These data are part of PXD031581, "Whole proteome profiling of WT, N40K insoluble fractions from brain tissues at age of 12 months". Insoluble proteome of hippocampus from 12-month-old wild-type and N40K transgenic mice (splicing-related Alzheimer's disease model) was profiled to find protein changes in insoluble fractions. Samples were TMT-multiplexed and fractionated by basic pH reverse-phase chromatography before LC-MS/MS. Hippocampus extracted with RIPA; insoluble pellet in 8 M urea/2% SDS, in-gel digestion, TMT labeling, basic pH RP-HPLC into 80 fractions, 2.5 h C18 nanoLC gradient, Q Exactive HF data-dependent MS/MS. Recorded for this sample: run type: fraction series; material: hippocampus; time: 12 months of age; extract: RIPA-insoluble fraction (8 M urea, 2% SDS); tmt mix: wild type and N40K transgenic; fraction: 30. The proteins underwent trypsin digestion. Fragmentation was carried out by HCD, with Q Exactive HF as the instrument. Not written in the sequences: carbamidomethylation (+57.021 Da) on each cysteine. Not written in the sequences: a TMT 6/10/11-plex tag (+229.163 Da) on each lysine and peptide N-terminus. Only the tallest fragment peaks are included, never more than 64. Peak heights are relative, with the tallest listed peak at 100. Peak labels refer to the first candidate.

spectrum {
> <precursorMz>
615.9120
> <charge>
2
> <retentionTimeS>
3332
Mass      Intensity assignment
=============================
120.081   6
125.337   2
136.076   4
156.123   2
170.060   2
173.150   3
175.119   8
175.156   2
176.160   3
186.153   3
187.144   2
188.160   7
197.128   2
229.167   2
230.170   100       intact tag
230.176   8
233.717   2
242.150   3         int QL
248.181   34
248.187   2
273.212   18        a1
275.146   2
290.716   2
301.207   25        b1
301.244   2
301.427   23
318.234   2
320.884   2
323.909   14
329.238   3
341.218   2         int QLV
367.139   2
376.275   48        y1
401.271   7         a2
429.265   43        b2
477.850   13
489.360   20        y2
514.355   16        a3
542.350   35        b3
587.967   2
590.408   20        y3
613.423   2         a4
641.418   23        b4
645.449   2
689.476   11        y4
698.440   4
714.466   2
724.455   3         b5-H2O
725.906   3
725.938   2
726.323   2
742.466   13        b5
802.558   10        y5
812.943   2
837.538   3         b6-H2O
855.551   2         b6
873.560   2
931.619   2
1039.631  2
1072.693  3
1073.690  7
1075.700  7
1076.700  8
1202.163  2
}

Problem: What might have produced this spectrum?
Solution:
- AQLVTLK - confident

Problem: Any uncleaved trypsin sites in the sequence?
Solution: No missed cleavages.

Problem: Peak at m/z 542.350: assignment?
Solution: m/z: 542.350 | Ion: b3 | Description: the first 3 residues (AQL), charge 1+

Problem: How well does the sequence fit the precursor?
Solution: The error is -1.5 ppm relative to the theoretical m/z of 615.9129.

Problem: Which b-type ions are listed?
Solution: b1, b2, b3, b4, b5 and b6.